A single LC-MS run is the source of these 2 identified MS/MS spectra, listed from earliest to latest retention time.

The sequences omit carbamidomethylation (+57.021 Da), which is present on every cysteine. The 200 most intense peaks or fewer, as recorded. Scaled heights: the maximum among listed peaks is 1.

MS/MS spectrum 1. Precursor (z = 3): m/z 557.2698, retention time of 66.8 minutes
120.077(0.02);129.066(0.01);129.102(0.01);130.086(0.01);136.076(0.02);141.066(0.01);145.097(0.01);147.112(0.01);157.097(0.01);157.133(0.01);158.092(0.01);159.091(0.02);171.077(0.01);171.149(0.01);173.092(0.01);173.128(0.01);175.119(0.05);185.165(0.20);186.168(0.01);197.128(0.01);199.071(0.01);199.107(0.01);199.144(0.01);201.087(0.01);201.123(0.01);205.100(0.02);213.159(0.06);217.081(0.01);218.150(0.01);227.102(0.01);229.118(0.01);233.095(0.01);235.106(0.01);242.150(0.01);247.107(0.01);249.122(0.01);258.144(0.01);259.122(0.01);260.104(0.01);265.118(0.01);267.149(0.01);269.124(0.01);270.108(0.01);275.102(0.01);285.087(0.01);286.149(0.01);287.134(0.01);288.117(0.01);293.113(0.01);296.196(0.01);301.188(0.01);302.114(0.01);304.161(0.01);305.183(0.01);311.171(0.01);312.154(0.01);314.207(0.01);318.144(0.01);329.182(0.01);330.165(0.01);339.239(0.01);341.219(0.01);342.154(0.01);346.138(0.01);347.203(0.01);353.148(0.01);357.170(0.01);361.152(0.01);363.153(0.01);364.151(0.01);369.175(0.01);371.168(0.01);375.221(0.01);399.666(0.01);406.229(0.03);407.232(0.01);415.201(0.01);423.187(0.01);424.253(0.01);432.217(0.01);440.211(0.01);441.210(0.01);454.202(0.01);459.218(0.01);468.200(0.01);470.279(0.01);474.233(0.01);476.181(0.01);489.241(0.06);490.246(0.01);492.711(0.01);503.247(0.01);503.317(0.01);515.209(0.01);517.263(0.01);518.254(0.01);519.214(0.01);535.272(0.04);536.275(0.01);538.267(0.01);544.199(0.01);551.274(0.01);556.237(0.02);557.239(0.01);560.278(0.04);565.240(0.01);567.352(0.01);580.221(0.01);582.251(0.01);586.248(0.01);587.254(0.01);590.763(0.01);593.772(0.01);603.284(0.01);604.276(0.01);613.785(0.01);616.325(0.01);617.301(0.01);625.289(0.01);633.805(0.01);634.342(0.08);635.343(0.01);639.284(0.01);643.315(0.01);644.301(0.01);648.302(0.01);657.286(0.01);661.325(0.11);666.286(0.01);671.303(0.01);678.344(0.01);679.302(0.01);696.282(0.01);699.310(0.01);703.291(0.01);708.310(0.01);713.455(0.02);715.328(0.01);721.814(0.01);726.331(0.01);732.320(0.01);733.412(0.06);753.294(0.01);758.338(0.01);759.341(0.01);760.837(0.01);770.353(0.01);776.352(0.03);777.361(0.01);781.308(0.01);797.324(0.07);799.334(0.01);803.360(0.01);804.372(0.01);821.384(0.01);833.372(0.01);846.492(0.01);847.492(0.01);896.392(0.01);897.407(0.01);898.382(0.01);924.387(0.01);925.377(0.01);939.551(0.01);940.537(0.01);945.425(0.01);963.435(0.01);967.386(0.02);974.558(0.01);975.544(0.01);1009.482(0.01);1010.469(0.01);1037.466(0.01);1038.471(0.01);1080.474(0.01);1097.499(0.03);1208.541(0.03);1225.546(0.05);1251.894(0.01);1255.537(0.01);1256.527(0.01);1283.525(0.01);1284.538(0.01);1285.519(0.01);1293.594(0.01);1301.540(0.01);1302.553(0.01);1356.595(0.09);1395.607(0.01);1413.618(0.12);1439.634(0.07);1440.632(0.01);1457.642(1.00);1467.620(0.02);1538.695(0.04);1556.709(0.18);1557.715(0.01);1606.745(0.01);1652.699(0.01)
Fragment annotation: 175.119 y1 +R | 304.161 y2 +E | 432.217 y3 +Q | 489.241 y4 +G | 560.278 y5 +A | 661.325 y6 +T | 399.666 y7++ +D[+21.9819] | 492.711 y8++ +W | 1097.499 y9 +I | 1225.546 y10 +Q | 1356.595 y11 +M | 1457.642 y12 +T | 1556.709 y13 +V | 213.159 b2 +LV | 314.207 b3 +T | 1009.482 b8 | 158.092 y1-NH3 | 286.149 y2-H2O | 287.134 y2-NH3 | 643.315 y6-H2O | 644.301 y6-NH3 | 781.308 y7-NH3 | 967.386 y8-NH3 | 1080.474 y9-NH3 | 604.276 y10-H2O++ | 1439.634 y12-H2O | 1538.695 y13-H2O | 770.353 y13-NH3++ | 296.196 b3-H2O | 185.165 a2 | 129.066 AG internal | 145.097 TA-CO internal | 173.092 TA internal | 173.128 VT-CO internal | 201.123 VT internal | 205.100 TM-CO internal | 233.095 TM internal | 242.150 QI internal | 260.104 MQ internal | 361.152 TMQ internal | 565.240 QIWD[+21.9819] internal | 159.091 imm(W) | 186.168 a2 M+1 | 490.246 y4 M+1 | 1440.632 y12-H2O M+1 | 1557.715 y13 M+1
Best hit: LVTMQIWDTAGQER with a sodium ion in place of a proton (+21.982 Da); the site is not settled [0.90]
Protein: Ras-related protein Rab-7a (RAB7A, P51149); Protein positions: 56-69

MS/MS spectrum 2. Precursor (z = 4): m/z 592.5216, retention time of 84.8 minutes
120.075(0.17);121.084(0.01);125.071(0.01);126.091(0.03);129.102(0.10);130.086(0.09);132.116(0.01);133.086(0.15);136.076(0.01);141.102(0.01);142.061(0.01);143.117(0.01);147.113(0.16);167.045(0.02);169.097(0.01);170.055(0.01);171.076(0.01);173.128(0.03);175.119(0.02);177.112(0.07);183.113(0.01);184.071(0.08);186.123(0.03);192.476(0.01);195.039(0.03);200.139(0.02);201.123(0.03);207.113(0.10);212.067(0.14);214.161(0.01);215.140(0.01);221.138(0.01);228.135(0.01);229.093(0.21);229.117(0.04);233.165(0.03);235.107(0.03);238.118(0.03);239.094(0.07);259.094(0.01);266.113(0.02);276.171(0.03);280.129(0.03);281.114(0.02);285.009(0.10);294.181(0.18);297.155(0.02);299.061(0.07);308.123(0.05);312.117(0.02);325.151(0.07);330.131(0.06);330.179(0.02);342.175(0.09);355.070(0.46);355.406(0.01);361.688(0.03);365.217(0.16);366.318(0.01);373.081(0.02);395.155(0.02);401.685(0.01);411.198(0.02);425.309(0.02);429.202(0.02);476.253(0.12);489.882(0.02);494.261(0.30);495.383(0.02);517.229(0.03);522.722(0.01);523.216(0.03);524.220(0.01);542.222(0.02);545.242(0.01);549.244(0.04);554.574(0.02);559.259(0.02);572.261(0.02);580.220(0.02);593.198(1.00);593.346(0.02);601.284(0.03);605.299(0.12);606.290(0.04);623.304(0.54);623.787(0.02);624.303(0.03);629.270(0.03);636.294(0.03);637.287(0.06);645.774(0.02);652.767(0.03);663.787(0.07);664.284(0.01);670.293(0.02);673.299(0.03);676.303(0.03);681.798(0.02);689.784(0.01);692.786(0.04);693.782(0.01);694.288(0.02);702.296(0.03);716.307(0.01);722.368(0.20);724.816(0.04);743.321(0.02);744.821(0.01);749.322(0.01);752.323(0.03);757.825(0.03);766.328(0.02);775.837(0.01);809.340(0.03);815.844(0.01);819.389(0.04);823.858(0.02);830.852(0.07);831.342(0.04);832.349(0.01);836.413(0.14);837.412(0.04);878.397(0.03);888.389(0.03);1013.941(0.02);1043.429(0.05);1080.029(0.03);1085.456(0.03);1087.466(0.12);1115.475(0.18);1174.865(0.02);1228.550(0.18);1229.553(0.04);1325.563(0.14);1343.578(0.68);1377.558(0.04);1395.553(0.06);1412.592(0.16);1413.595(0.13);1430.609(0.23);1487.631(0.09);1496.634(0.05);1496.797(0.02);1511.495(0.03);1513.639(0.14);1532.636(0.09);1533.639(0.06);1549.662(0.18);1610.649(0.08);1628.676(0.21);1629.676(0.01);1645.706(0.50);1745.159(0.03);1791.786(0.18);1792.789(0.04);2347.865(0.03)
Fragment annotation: 147.113 y1 +K | 294.181 y2 +F | 365.217 y3 +A | 183.113 y3++ | 494.261 y4 +E | 623.304 y5 +E | 722.368 y6 +V | 361.688 y6++ | 836.413 y7 +N | 645.774 y11++ | 724.816 y13++ +SA | 1549.662 y14 +T | 1791.786 y16 +IE | 229.093 b2 +NN | 342.175 b3 +L | 429.202 b4 +S | 1343.578 b12 | 1430.609 b13 +S | 1645.706 b15 +TN | 129.102 y1-H2O | 130.086 y1-NH3 | 276.171 y2-H2O | 476.253 y4-H2O | 605.299 y5-H2O | 819.389 y7-NH3 | 716.307 y13-NH3++ | 1532.636 y14-NH3 | 766.328 y14-H2O++ | 830.852 y15-H2O++ | 831.342 y15-NH3++ | 212.067 b2-NH3 | 325.151 b3-NH3 | 411.198 b4-H2O | 559.259 b5-NH3 | 1325.563 b12-H2O | 1412.592 b13-H2O | 1513.639 b14-H2O | 1628.676 b15-NH3 | 173.128 LS-CO internal | 200.139 NL-CO internal | 201.123 LS internal | 207.113 SF-CO internal | 228.135 NL internal | 229.117 VE internal | 235.107 SF internal | 259.094 EE internal | 312.117 EEA-H2O internal | 330.131 EEA internal | 624.303 y5 M+1 | 837.412 y7 M+1 | 1413.595 b13-H2O M+1 | 1533.639 y14-NH3 M+1 | 1629.676 b15-NH3 M+1 | 1792.789 y16 M+1
Best hit: NNLSFIETSALDSTNVEEAFK plus a calcium ion in place of two protons (+37.947 Da), site not determined [0.90]

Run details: The study's record names Homo sapiens and Mus musculus. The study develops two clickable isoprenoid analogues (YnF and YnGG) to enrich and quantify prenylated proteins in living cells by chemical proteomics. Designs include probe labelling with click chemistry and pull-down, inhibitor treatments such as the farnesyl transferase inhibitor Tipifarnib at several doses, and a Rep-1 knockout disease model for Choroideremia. The proteins underwent trypsin digestion. Instrument of acquisition: Q Exactive.